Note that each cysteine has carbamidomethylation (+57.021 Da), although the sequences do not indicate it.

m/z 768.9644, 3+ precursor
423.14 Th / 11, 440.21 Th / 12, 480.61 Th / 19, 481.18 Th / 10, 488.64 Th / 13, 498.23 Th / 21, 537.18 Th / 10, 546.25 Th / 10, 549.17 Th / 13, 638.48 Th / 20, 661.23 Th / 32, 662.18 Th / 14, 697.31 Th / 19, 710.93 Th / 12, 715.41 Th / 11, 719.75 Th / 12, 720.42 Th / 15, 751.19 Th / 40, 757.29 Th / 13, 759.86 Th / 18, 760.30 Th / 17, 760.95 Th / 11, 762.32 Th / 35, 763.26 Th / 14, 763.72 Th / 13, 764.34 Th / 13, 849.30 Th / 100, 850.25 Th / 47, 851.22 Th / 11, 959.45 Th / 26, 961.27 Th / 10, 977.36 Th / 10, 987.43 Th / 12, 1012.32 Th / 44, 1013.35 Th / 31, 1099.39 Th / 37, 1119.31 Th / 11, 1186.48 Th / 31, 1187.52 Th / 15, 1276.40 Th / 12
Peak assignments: 423.14 = b7++; 481.18 = y3-NH3; 498.23 = y3; 537.18 = b5; 661.23 = y4; 662.18 = y4 isotope; 697.31 = b6; 719.75 = b12-H2O++; 762.32 = y5; 763.26 = y5 isotope; 849.30 = y6; 850.25 = y6 isotope; 959.45 = b8; 1012.32 = y7; 1013.35 = y7 isotope; 1099.39 = y8; 1119.31 = b9; 1186.48 = y9; 1187.52 = y9 isotope; 1276.40 = b11-NH3
Shortlist:
1. AQHTVCM(ox)DCSSYSTYCYR, probability 99%
PTMs: oxidation on M7 | Elemental formula: C93H137N27O34S4 | Bonds covered: 11 of 17 | Organism: Mus musculus | Residues the ladder does not order: A1-V5, C16-R18

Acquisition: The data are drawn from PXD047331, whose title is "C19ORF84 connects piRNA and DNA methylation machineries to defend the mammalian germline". Taxon: Mus musculus. HA immunoprecipitation, on-bead/in-solution tryptic digestion, StageTip cleanup; 50 cm EASY-Spray C18, 190 min gradient on Ultimate 3000 coupled to Orbitrap Fusion Lumos, HCD with ion trap MS2. The digestion used trypsin. MS/MS on Orbitrap Fusion Lumos, fragmentation by HCD. The fragment scans are low resolution (about ±0.5 m/z).